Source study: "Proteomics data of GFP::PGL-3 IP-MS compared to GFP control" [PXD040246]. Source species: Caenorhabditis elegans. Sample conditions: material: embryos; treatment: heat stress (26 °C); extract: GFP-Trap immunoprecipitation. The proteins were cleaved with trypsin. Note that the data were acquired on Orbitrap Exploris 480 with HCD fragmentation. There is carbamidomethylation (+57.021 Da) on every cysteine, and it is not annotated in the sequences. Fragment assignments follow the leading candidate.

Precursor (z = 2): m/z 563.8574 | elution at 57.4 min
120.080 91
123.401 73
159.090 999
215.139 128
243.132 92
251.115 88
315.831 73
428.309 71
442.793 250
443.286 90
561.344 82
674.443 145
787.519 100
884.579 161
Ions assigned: 215.139 is a2 | 243.132 is b2 | 442.793 is y8++ | 674.443 is y6 | 787.519 is y7 | 884.579 is y8
Peptide candidates:
1. LEPLISLITK	good
Formula: C53H95N11O15; Precursor mass error: -0.6 ppm; Share of listed intensity explained: 36%; Cleavages seen: 3 of 9; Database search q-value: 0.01; Species: Caenorhabditis elegans; Order not shown by the fragments: L1-E2, I5-K10